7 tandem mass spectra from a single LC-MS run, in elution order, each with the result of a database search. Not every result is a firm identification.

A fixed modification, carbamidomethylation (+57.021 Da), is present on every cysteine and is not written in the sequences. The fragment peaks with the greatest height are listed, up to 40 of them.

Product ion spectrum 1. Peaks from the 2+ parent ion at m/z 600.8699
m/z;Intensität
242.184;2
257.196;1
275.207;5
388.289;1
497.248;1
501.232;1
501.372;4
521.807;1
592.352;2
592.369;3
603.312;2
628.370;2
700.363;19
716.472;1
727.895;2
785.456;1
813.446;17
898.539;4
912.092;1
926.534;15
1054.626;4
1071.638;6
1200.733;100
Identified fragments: 275.207 is y2+, 388.289 is y3+, 501.372 is y4+, 700.363 is b6+, 813.446 is b7+, 926.534 is b8+, 1054.626 is b9+, 257.196 is y2-H2O+, 785.456 is a7+, 898.539 is a8+, 592.352 is parent-NH3++, 1200.733 is parent+
Call: VRETVDLIKK [probable, 90%]
Error: +1.2 ppm | Bonds covered: 4 of 9 | Measured neutral mass: 1199.725 Da

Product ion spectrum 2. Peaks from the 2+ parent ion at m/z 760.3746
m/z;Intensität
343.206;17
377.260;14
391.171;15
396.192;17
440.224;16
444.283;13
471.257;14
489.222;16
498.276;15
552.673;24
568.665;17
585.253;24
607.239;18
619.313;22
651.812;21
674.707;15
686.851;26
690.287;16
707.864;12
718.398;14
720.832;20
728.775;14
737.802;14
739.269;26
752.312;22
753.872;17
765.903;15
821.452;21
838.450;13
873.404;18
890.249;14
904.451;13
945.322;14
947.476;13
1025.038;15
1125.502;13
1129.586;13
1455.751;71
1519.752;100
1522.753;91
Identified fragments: 1129.586 is y11+, 686.851 is y13++, 391.171 is b3+, 651.812 is b12++, 471.257 is y5-H2O+, 1519.752 is parent+
Call: M[+15.9949]KDLNANDLEAAAK [outside chance, 30%]; M[+15.9949]KDLNANDIEAAAK [outside chance, 30%]
Measured neutral mass: 1518.735 Da

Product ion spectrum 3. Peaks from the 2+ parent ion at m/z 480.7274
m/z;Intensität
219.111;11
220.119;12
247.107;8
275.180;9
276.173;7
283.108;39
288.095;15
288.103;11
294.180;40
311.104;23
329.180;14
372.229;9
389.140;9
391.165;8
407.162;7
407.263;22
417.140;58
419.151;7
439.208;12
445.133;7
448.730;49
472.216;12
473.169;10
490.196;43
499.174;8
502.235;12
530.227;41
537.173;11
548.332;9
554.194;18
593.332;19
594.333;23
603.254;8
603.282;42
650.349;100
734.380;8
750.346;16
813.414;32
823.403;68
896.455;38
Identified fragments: 294.180 is y2+, 407.263 is y3+, 593.332 is y5+, 650.349 is y6+, 813.414 is y7+, 311.104 is b2+, 554.194 is b5+, 247.107 is b2-CH4SO+, 750.346 is b7-CH4SO+, 283.108 is a2+, 448.730 is parent-CH4SO++, 472.216 is parent-NH3++
Call: M[+15.9949]YGGEIFK [secure, 99%]
Error: -2.1 ppm | Bonds covered: 5 of 7 | Measured neutral mass: 959.440 Da

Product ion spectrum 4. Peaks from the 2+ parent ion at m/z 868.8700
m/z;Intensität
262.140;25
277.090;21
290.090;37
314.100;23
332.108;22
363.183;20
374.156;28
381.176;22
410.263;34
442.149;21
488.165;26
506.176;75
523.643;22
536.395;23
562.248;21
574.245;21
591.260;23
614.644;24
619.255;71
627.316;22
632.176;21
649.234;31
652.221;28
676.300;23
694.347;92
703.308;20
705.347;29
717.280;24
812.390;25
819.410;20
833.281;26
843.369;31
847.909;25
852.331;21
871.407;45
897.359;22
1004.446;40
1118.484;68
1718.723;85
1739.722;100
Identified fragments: 262.140 is y2+, 363.183 is y3+, 694.347 is y6+, 1004.446 is y8+, 1118.484 is y9+, 506.176 is b5+, 619.255 is b6+, 488.165 is b5-H2O+, 591.260 is a6+, 314.100 is DTD-H2O internal, 332.108 is DTD internal, 442.149 is YM[+15.9949]M internal
Call: SSDTDINYM[+15.9949]MTVTKD [probable, 90%]
Error: -1.5 ppm | Bonds covered: 6 of 14 | Measured neutral mass: 1735.725 Da

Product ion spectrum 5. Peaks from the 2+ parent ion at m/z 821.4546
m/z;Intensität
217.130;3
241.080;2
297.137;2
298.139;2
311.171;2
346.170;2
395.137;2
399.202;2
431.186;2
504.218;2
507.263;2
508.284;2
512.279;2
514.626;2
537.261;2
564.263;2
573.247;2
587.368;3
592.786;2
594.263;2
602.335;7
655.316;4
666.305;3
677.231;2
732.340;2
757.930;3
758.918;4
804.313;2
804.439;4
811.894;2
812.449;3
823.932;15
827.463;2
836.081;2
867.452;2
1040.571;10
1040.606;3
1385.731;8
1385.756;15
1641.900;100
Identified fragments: 1040.571 is y9+, 1385.731 is y12+, 602.335 is b6+, 512.279 is y9-NH3++, 812.449 is parent-H2O++, 1641.900 is parent+
Call: AGKPFTPQVEALLDR [uncertain, 60%]
Measured neutral mass: 1640.895 Da

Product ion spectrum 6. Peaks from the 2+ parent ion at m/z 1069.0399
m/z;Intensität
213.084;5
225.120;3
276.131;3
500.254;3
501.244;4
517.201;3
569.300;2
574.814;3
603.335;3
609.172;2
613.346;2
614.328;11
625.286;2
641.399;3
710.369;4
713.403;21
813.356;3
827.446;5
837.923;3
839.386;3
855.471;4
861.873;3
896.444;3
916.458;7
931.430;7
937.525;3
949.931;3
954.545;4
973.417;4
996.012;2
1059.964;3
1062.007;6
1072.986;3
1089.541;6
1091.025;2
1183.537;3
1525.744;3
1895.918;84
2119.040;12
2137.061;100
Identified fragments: 710.369 is y6+, 1183.537 is y10+, 1895.918 is y16+, 614.328 is b5+, 855.471 is b7+, 954.545 is b8+, 839.386 is y7-H2O+, 996.012 is y17-H2O++, 225.120 is b2-NH3+, 937.525 is b8-NH3+, 2137.061 is parent+, 501.244 is PQFQ internal
Call: QIPQFQLVNPDM[+15.9949]TLEGYK [probable, 90%]
Error: +4.3 ppm | Bonds covered: 5 of 17 | Measured neutral mass: 2136.065 Da

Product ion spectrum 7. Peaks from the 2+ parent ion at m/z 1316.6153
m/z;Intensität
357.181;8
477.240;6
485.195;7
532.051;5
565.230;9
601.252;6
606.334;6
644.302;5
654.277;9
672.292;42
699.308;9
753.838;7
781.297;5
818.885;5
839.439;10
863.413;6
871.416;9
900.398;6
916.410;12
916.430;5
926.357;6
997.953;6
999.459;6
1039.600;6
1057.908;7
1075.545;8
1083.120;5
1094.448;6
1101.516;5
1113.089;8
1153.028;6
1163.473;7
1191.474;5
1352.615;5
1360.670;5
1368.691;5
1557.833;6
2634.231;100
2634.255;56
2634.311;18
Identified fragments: 601.252 is b6+, 672.292 is b7+, 916.410 is b9+, 654.277 is b7-H2O+, 999.459 is b10-H2O+, 644.302 is a7+
Call: EAQNSAAMLTTFNEVDM[+15.9949]SAVM[+15.9949]ALR [uncertain, 60%]
Measured neutral mass: 2631.216 Da

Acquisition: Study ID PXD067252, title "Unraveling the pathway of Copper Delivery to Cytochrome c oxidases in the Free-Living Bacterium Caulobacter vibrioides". The sample derives from Caulobacter vibrioides NA1000. Experimental condition: strain: NA1000; material: whole cells. The enzyme used for digestion was trypsin. Measured on timsTOF Pro.